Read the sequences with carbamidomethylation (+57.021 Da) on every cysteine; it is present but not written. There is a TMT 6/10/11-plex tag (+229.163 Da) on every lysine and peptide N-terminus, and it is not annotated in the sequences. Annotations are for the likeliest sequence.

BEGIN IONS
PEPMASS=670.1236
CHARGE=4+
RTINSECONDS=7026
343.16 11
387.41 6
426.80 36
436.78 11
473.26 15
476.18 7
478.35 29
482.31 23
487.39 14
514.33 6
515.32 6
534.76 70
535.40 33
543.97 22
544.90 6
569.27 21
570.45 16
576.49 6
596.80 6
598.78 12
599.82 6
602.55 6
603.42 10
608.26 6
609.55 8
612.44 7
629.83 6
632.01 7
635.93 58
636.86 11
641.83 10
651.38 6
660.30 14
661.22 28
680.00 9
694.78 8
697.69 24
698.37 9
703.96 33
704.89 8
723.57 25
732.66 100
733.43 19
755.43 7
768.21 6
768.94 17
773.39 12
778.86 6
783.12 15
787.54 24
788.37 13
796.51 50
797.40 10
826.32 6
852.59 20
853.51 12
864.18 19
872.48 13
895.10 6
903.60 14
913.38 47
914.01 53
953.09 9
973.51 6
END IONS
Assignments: 426.80 y8^2, 482.31 y4, 569.27 y5, 632.01 y12^2, 635.93 y19^3, 660.30 b4 or y13^2, 703.96 y14^2, 732.66 y15^2, 773.39 b5, 796.51 y16^2, 852.59 y8, 853.51 y8 iso1, 864.18 b15^2, 872.48 b6, 903.60 y18^2, 913.38 b16^2, 953.09 y19^2 or b17-18^2, 973.51 b7
Peptide: ETSLIVTIQGSGSSHVPSVSPPIR
Estimated confidence: secure
PTMs: only the fixed ones
Chemical formula: C114[13C]4H198N31[15N]O38
Error: +0.1 ppm
Backbone bonds with an ion: 11 of 23
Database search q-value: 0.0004
Source protein: Basement membrane-specific heparan sulfate proteoglycan core protein (HSPG2, P98160)
Taxon: Homo sapiens
Measured neutral mass: 2676.465 Da
Order taken from the database: E1-I5, S11-G12, S13-H15, P17-V19, P21-R24

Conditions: The sample was sourced from Homo sapiens. The protein sample was treated with trypsin for digestion. Data were collected with CID fragmentation on Orbitrap Fusion. Expect fragment mass errors of up to 0.5 m/z.